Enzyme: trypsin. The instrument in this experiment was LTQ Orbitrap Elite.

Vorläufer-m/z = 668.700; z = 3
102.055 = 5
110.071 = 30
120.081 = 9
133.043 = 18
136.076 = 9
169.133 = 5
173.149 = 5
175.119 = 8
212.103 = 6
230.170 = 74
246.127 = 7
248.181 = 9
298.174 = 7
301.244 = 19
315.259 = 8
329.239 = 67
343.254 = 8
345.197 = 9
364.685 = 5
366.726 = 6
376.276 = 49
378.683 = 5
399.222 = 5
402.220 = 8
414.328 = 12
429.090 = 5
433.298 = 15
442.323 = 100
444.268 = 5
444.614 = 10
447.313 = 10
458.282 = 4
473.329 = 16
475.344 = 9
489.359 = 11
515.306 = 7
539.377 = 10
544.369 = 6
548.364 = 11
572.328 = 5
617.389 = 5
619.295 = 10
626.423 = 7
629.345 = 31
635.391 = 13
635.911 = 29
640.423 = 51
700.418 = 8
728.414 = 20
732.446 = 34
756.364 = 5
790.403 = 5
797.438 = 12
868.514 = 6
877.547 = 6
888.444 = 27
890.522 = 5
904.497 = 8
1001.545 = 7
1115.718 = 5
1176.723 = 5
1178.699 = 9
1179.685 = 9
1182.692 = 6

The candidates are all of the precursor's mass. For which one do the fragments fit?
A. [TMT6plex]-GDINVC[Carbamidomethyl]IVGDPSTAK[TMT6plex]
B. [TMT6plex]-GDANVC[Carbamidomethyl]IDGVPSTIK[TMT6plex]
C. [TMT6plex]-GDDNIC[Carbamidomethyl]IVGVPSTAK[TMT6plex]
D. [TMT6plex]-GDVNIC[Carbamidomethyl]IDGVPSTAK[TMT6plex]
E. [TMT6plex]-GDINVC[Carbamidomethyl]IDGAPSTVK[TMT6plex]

Pick A, [TMT6plex]-GDINVC[Carbamidomethyl]IVGDPSTAK[TMT6plex].

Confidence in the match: 99%
Fragment matches: 133.043: imm(C(cam)); 230.170: whole tag; 366.726: y5^2; 376.276: y1; 402.220: b2; 447.313: y2; 515.306: b3; 548.364: y3; 629.345: b4; 635.391: y4; 700.418: a5; 728.414: b5; 732.446: y5; 888.444: b6; 904.497: y7